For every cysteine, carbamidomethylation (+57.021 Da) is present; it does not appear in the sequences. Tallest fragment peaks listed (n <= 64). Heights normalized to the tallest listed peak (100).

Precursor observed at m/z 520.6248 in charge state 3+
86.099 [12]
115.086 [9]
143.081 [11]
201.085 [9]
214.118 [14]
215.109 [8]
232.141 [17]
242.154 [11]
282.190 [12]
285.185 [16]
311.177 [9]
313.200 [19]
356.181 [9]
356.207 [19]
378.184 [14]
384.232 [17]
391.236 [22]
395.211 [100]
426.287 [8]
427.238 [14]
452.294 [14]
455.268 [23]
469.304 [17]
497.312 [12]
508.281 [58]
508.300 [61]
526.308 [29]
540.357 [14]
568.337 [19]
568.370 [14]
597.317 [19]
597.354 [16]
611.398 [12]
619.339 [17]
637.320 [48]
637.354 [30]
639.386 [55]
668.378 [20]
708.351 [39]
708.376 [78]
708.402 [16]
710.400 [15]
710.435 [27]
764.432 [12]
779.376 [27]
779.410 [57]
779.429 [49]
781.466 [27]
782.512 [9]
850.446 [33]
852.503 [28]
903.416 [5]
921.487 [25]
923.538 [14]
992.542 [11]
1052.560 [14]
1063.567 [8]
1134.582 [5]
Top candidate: LGLAAAAAAAAAELYGR (prob. 0.99)
Calculated mass: 1558.8467 Da; Intensity explained: 54%; Bond coverage: 11 of 16; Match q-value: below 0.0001; Protein: Zinc finger protein ZIC 5 (ZIC5, Q96T25); Protein positions: 259-275; Protein's organism: Homo sapiens; Order not fixed by the main ion series: L1-A5, G16-R17
Ion assignments: imm L/I (86.10), int. AA-28 (115.09), int. AA (143.08), int. AAA (214.12), y2 (232.14), int. GLA (242.15), y3-17 (378.18), y3 (395.21), b6 (497.31), y4 (508.28), a7 (540.36), b7 (568.34), y5 (637.32), b8 (639.39), y6 (708.38), b9 (710.44), y7 (779.41), b10 (781.47), y8 (850.45), b11 (852.50), y9 (921.49), b12 (923.54), b13 (1052.56), y11 (1063.57), y12 (1134.58)

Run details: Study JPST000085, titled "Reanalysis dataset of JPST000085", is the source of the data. The analysed material came from Homo sapiens. Experimental condition: strain: 585A1 induced pluripotent stem cell line; material: cells. Peptides were produced with trypsin as the protease. Instrument for these spectra: TripleTOF 5600.